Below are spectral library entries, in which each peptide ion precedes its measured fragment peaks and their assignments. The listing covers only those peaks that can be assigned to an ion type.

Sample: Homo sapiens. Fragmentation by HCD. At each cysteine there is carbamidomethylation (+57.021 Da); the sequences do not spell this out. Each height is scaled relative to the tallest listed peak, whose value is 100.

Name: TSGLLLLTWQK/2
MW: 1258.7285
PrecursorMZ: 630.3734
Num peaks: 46
129.102 14 y(1)-H2O
130.086 11 y(1)-NH3
143.117 17 int GL-CO
147.112 18 y(1)
159.091 29 immonium W
161.092 53 a(2)
171.076 28 b(2)-H2O
171.112 8 int GL
189.086 36 b(2)
199.180 14 int LL-CO
215.138 11 int LT
227.175 25 int LL
228.097 100 b(3)-H2O
246.108 68 b(3)
257.160 22 y(2)-H2O
258.144 59 y(2)-NH3
260.138 10 int TW-CO
275.170 36 y(2)
284.196 20 int GLL
288.133 21 int TW
310.212 8 int LLT-H2O
315.144 27 int WQ
328.222 14 int LLT
331.196 51 a(4)
341.181 15 b(4)-H2O
359.191 32 b(4)
371.227 11 int SGLL
397.279 10 int GLLL
416.191 14 int TWQ
441.305 8 int LLLT
444.280 14 a(5)
454.264 19 b(5)-H2O
461.249 59 y(3)
472.275 18 b(5)
514.301 6 int LLTW
529.274 6 int LTWQ
545.269 6 y(4)-NH3
562.296 73 y(4)
567.348 8 b(6)-H2O
657.369 7 y(5)-H2O
675.380 64 y(5)
770.452 6 y(6)-H2O
788.463 79 y(6)
901.547 54 y(7)
1014.629 6 y(8)
1071.652 22 y(9)
Confidence in the match: 99%

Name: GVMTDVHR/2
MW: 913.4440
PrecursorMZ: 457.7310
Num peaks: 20
110.073 6 immonium H
129.103 100 a(2)
157.098 27 b(2)
158.093 2 y(1)-NH3
175.120 37 y(1)
205.101 9 int MT-CO
233.096 12 int MT
288.138 4 b(3)
295.152 5 y(2)-NH3
305.160 5 y(5)-H2O++
312.180 14 y(2)
314.165 13 y(5)++
348.124 5 int MTD
379.686 35 y(6)++
411.248 50 y(3)
448.727 3 precursor-H2O++
526.276 51 y(4)
609.311 2 y(5)-H2O
627.324 100 y(5)
758.364 99 y(6)
Confidence in the match: 99%

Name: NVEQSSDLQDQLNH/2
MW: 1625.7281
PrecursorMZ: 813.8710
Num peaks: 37
101.071 5 immonium Q
102.055 10 immonium E
110.071 11 immonium H
156.077 19 y(1)
186.123 100 a(2)
197.092 8 b(2)-NH3
198.087 4 int QS-H2O
201.123 4 int VE-CO
214.118 53 b(2)
216.098 4 int QS
229.118 5 int VE
240.097 15 int EQ-H2O
244.093 6 int QD
252.109 3 y(2)-H2O
253.093 5 y(2)-NH3
258.108 10 int EQ
270.120 19 y(2)
325.149 3 b(3)-H2O
326.131 6 b(3)-NH3
343.160 21 b(3)
357.177 5 int VEQ
372.151 4 int QDQ
383.201 9 y(3)
472.205 2 int DLQD
494.236 9 y(4)-NH3
511.260 7 y(4)
609.264 4 y(5)-NH3
626.288 17 y(5)
737.322 9 y(6)-NH3
754.337 7 y(6)
867.432 9 y(7)
982.453 7 y(8)
1069.486 11 y(9)
1138.504 2 y(10)-H2O
1139.498 4 y(10)-NH3
1156.521 19 y(10)
1267.558 7 y(11)-NH3
Confidence in the match: 99%